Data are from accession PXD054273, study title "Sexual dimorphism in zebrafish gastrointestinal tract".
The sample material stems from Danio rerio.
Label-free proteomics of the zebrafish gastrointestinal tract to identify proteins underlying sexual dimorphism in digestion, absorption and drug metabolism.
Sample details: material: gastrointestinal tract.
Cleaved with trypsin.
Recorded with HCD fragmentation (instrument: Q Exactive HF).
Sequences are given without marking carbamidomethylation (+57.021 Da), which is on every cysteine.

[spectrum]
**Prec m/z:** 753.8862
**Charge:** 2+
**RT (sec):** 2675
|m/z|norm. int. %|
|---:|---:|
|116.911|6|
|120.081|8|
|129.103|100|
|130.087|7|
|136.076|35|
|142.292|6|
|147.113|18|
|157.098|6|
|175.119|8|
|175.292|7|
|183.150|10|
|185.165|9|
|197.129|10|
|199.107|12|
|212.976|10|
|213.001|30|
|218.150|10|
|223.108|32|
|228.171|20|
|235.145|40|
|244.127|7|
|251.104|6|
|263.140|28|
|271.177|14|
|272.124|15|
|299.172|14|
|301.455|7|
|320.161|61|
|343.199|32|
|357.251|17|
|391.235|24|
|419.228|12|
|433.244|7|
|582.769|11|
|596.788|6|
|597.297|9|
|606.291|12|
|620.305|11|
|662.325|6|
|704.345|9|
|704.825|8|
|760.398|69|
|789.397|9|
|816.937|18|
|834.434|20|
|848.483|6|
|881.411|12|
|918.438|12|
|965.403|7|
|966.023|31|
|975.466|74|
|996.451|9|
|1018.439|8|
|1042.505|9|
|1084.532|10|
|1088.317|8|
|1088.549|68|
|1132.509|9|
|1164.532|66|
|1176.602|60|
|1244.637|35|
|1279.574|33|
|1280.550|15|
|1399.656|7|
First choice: VYGVIGEESSEPLK, almost certain
Calculated monoisotopic mass: 1505.7613 Da
Intensity explained: 43%
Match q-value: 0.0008
Source protein: Collagen alpha-1(XII) chain (col12a1b, A0A8M6YUY1)
Protein's organism: Danio rerio
Order not fixed by the main ion series: V1-Y2, E8-E11, P12-L13
Annotated peaks: 129.103 -> y1-H2O, 130.087 -> y1-NH3, 136.076 -> imm Y, 147.113 -> y1, 235.145 -> a2, 263.140 -> b2, 320.161 -> b3, 357.251 -> y3, 391.235 -> a4, 419.228 -> b4, 433.244 -> int YGVI, 789.397 -> y7, 918.438 -> y8, 975.466 -> y9, 1088.549 -> y10, 1132.509 -> b11-H2O, 1244.637 -> y12
Apparently also in the isolation window: VKDPADQFSWADK/2 at m/z 753.86, with 228.171 -> b2, 343.199 -> b3, 606.291 -> y5, 881.411 -> y7, 1164.532 -> y10